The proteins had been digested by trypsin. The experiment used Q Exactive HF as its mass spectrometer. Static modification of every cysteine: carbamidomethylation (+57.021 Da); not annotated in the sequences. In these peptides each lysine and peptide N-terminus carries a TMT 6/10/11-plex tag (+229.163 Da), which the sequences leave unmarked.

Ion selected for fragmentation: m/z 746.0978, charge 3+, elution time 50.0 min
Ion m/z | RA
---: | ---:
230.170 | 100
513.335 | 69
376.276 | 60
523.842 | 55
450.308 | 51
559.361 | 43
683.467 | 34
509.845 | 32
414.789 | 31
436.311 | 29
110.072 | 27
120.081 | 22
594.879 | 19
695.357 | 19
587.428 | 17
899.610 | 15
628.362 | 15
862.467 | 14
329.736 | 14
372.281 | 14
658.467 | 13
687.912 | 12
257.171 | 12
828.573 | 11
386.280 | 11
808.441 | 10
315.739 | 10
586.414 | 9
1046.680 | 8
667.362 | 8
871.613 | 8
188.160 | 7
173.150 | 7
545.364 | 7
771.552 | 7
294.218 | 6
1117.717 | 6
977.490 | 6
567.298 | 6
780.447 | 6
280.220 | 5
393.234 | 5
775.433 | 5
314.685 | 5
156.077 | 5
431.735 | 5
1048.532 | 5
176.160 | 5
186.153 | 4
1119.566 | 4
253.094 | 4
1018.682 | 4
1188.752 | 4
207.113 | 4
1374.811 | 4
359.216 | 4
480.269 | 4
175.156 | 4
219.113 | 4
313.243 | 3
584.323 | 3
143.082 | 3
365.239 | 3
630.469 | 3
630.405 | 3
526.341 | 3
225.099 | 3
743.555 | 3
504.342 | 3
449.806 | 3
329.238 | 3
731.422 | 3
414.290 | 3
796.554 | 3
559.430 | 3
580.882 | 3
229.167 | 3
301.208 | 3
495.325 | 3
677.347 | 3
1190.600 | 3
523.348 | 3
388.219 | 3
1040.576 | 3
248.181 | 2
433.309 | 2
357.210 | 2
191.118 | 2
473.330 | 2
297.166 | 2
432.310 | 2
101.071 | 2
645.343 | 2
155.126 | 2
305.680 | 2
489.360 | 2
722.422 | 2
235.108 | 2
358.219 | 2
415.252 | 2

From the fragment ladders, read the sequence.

The precursor at m/z 746.0978, charge 3+, has a neutral mass of 2235.272 Da.

y series read C-terminus first; origin at water plus a proton (19.018):
y1 376.276: +357.258 = K(+229.16)
y2 513.335: +137.059 = H
y3 628.362: +115.027 = D
y4 775.433: +147.071 = F
y5 862.467: +87.034 = S
y6 977.490: +115.023 = D
y7 1048.532: +71.042 = A
y8 1119.566: +71.034 = A
y9 1190.600: +71.034 = A
Beyond the last y ion, up to the whole peptide (MH+): 1045.68 = a stretch that the mass alone does not identify

b-ion ladder, read starting at the N-terminus, from a single proton (1.007):
b1 587.428: +586.421 = K(+229.16) with the terminal +229.16
b2 658.467: +71.039 = A
b3 771.552: +113.085 = L/I
b4 828.573: +57.021 = G
b5 899.610: +71.037 = A
b6 1046.680: +147.070 = F
b7 1117.717: +71.037 = A
b8 1188.752: +71.035 = A
b10 1374.811: +186.059 = tentatively A + D, or E + G, order unknown

Answer: the peptide is KAIGAFAAADSFDHK, with calculated mass 2235.262 Da. Telling L from I takes more than these masses.

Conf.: very high
Fragment ions: cleaved tag (230.170), y2 (513.335), y1 (376.276), b6++ (523.842), b5++ (450.308), b7++ (559.361), b4++ (414.789), imm(H) (110.072), imm(F) (120.081), b8++ (594.879), b1 (587.428), b5 (899.610), y3 (628.362), y5 (862.467), b2++ (329.736), b2 (658.467), b10++ (687.912), y2++ (257.171), b4 (828.573), b3++ (386.280), b6 (1046.680), a5 (871.613), b3 (771.552), b1++ (294.218), b7 (1117.717), y6 (977.490), y4 (775.433), y3++ (314.685), y5++ (431.735), y7 (1048.532), y8 (1119.566), internal DH (253.094), a6 (1018.682), b8 (1188.752), internal SF-CO (207.113), b10 (1374.811), internal AF (219.113), internal AA (143.082), a2 (630.469), internal DH-CO (225.099), a3 (743.555), b11++ (731.422), a1 (559.430), y2-H2O (495.325), y9 (1190.600), y4++ (388.219), internal AF-CO (191.118), y3-H2O++ (305.680), b11-H2O++ (722.422), internal SF (235.108)